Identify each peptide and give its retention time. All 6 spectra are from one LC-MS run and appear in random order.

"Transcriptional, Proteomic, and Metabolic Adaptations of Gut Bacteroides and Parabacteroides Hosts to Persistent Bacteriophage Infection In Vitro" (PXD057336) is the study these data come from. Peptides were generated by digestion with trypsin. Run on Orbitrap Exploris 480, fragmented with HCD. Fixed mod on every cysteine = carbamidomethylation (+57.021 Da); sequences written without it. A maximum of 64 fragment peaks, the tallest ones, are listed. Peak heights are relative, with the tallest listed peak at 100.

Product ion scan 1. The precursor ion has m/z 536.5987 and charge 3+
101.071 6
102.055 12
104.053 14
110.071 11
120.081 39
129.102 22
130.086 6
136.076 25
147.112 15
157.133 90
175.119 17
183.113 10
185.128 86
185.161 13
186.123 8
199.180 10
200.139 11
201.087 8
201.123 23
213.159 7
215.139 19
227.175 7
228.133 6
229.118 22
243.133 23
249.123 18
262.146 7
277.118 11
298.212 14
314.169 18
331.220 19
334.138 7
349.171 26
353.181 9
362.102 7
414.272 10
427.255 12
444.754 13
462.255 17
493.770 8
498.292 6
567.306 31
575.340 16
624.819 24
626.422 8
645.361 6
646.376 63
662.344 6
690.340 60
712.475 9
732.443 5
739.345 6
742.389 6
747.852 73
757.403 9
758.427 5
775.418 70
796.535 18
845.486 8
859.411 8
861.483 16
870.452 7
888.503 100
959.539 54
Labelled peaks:
  175.119 y1+ +R
  331.220 y2+ +R
  493.770 y8++
  567.306 y9++ +F
  624.819 y10++ +D
  690.340 y11++ +M
  747.852 y12++ +D
  229.118 b2+ +ID
  742.389 y6-NH3+
  739.345 y12-NH3++
  201.123 a2+
  314.169 internal AEL
  362.102 internal DMD
  101.071 imm. Q
  102.055 imm. E
  104.053 imm. M
  120.081 imm. F
Possible peptides:
- IDMDFVQAELDRR, 99%
Likely also present: LALEALISDK/2 at m/z 536.81, with y1+ 147.112, b2+ 185.128, b3+ 298.212, y3+ 349.171, b4+ 427.255, y4+ 462.255, b5+ 498.292, y5+ 575.340, y6+ 646.376, y7+ 775.418, y8+ 888.503, y9+ 959.539
Eluted at 80.9 min

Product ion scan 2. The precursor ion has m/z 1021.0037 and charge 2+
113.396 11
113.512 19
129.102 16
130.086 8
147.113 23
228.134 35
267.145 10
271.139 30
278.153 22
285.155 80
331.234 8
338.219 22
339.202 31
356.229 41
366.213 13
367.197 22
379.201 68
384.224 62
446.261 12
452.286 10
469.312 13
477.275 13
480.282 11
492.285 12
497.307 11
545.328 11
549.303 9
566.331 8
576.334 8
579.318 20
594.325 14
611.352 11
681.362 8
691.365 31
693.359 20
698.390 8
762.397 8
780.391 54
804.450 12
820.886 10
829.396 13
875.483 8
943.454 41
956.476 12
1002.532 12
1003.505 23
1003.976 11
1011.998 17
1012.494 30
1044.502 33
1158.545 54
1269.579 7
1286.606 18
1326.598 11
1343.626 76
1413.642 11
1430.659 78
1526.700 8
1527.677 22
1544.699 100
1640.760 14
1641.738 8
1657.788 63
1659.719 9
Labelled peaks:
  147.113 y1+ +K
  278.153 y2+ +M
  379.201 y3+ +T
  492.285 y4+ +I
  579.318 y5+ +S
  693.359 y6+ +N
  780.391 y7+ +S
  943.454 y8+ +Y
  1044.502 y9+ +T
  1158.545 y10+ +N
  1286.606 y11+ +Q
  1343.626 y12+ +G
  1430.659 y13+ +S
  1544.699 y14+ +N
  1657.788 y15+ +L
  829.396 y15++
  228.134 b2+ +LN
  285.155 b3+ +G
  384.224 b4+ +V
  497.307 b5+ +L
  611.352 b6+ +N
  129.102 y1-H2O+
  130.086 y1-NH3+
  1269.579 y11-NH3+
  1326.598 y12-NH3+
  1413.642 y13-NH3+
  1526.700 y14-H2O+
  1527.677 y14-NH3+
  1640.760 y15-NH3+
  820.886 y15-NH3++
  267.145 b3-H2O+
  366.213 b4-H2O+
  367.197 b4-NH3+
  480.282 b5-NH3+
  594.325 b6-NH3+
  681.362 b7-NH3+
  356.229 a4+
  469.312 a5+
  1011.998 precursor-H2O++
  1012.494 precursor-NH3++
  271.139 internal NGV
Possible peptides:
- LNGVLNSGQNTYSNSITMK, 95%
Eluted at 64.6 min

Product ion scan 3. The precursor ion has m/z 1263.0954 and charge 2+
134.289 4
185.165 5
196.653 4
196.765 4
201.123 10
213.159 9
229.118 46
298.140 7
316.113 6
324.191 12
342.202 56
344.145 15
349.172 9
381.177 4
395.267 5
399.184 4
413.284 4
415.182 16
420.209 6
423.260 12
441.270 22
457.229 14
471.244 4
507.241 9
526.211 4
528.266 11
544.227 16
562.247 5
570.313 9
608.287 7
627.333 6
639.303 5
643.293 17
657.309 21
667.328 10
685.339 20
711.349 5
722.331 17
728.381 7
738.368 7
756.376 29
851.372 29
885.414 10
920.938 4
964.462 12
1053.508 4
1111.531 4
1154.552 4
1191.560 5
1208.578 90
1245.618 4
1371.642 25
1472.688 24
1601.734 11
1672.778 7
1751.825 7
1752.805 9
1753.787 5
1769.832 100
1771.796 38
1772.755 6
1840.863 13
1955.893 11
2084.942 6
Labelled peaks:
  349.172 y3+ +SDK
  420.209 y4+ +A
  507.241 y5+ +S
  608.287 y6+ +T
  722.331 y7+ +N
  851.372 y8+ +E
  964.462 y9+ +I
  1111.531 y10+ +F
  1208.578 y11+ +P
  1371.642 y12+ +Y
  1472.688 y13+ +T
  1601.734 y14+ +E
  1672.778 y15+ +A
  1769.832 y16+ +P
  885.414 y16++
  1840.863 y17+ +A
  920.938 y17++
  1955.893 y18+ +D
  2084.942 y19+ +E
  229.118 b2+ +EV
  342.202 b3+ +I
  441.270 b4+ +V
  570.313 b5+ +E
  685.339 b6+ +D
  756.376 b7+ +A
  1053.508 b10+ +PAE
  1154.552 b11+ +T
  1191.560 y11-NH3+
  1751.825 y16-H2O+
  1752.805 y16-NH3+
  324.191 b3-H2O+
  423.260 b4-H2O+
  667.328 b6-H2O+
  738.368 b7-H2O+
  201.123 a2+
  728.381 a7+
  185.165 internal VI-CO
  213.159 internal VI
  298.140 internal PAE
  316.113 internal EDA
  344.145 internal VED
  399.184 internal PAET
  415.182 internal VEDA
  457.229 internal IVED
  562.247 internal PAETY
Possible peptides:
- EVIVEDAPAETYPFIENTSASDK, 99%
Eluted at 88.6 min

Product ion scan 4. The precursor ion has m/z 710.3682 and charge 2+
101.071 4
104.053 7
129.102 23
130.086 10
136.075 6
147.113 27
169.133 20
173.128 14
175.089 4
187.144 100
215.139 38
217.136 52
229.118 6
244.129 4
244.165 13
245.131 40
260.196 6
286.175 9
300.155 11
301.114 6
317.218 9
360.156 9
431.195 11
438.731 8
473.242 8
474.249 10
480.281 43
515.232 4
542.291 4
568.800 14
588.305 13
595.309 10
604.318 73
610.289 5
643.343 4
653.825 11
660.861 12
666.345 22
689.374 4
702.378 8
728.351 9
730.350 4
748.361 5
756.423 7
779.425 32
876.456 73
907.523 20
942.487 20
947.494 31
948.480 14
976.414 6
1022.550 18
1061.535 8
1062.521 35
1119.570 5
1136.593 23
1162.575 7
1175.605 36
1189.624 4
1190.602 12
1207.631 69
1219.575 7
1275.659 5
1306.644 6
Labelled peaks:
  147.113 y1+ +K
  876.456 y7+
  438.731 y7++
  947.494 y8+ +A
  474.249 y8++
  1062.521 y9+ +D
  1175.605 y10+ +L
  588.305 y10++
  1306.644 y11+ +M
  653.825 y11++
  245.131 b2+ +IM
  473.242 b4+ +LD
  1061.535 b9+
  129.102 y1-H2O+
  130.086 y1-NH3+
  244.129 y2-H2O+
  217.136 a2+
  300.155 internal LDA
  360.156 internal MLD
  431.195 internal MLDA
  730.350 internal PYTRPD
  104.053 imm. M
  136.075 imm. Y
Possible peptides:
- IMLDAPYTRPDK, 99%
Eluted at 54.4 min

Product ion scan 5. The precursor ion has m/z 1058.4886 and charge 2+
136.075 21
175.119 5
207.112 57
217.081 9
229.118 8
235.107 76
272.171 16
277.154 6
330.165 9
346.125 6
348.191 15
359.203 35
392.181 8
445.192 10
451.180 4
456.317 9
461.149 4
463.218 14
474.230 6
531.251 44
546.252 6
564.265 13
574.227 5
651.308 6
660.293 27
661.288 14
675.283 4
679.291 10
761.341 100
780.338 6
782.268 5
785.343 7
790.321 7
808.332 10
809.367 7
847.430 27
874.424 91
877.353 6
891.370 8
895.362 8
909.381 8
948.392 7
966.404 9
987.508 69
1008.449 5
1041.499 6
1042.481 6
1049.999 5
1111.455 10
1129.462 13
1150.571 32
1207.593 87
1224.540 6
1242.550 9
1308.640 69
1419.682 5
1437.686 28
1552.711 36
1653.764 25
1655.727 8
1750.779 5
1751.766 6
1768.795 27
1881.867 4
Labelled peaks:
  175.119 y1+ +R
  272.171 y2+ +P
  359.203 y3+ +S
  474.230 y4+ +D
  531.251 y5+ +G
  660.293 y6+ +E
  761.341 y7+ +T
  874.424 y8+ +I
  987.508 y9+ +I
  1150.571 y10+ +Y
  1207.593 y11+ +G
  1308.640 y12+ +T
  1437.686 y13+ +E
  1552.711 y14+ +D
  1653.764 y15+ +T
  1768.795 y16+ +D
  1881.867 y17+ +L
  235.107 b2+ +AY
  348.191 b3+ +L
  463.218 b4+ +D
  564.265 b5+ +T
  679.291 b6+ +D
  808.332 b7+ +E
  909.381 b8+ +T
  966.404 b9+ +G
  1129.462 b10+ +Y
  1242.550 b11+ +I
  1419.682 y13-H2O+
  1750.779 y16-H2O+
  1751.766 y16-NH3+
  546.252 b5-H2O+
  661.288 b6-H2O+
  790.321 b7-H2O+
  891.370 b8-H2O+
  948.392 b9-H2O+
  1111.455 b10-H2O+
  1224.540 b11-H2O+
  207.112 a2+
  780.338 a7+
  217.081 internal DT
  229.118 internal LD
  277.154 internal YL
  330.165 internal LDT
  346.125 internal TDE
  392.181 internal YLD
  445.192 internal LDTD
  451.180 internal ETGY
  461.149 internal DTDE
  136.075 imm. Y
Possible peptides:
- AYLDTDETGYIITEGDSPR, 99%
Eluted at 81.2 min

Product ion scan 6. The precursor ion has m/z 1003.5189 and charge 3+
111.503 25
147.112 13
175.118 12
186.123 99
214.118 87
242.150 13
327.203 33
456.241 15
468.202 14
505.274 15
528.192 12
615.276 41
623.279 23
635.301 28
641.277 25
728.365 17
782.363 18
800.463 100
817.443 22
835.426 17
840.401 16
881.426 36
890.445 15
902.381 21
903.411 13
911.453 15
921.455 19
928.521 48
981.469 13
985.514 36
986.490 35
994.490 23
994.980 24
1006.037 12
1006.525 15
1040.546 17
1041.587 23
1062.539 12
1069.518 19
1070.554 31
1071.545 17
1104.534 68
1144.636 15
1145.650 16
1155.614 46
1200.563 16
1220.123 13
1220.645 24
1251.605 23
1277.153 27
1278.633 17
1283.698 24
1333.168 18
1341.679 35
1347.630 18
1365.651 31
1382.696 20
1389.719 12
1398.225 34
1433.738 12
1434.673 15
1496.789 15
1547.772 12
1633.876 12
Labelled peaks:
  175.118 y1+ +R
  505.274 y5+
  800.463 y8+ +PVV
  928.521 y9+ +Q
  1041.587 y10+ +I
  1283.698 y12+ +NQ
  1496.789 y14+ +NV
  1633.876 y15+ +H
  817.443 y15++
  1006.037 y18++ +TYI
  1070.554 y19++ +E
  1155.614 y21++ +GI
  1220.123 y22++ +E
  1277.153 y23++ +N
  1341.679 y24++ +E
  1398.225 y25++ +L
  214.118 b2+ +NV
  327.203 b3+ +L
  456.241 b4+ +E
  1333.168 y24-NH3++
  1389.719 y25-NH3++
  981.469 b9-NH3+
  911.453 b16-H2O++
  186.123 a2+
  242.150 internal QI
Possible peptides:
- NVLENEGIETYIHNVNQIQPVVSSGVR, 99%
Eluted at 92.3 min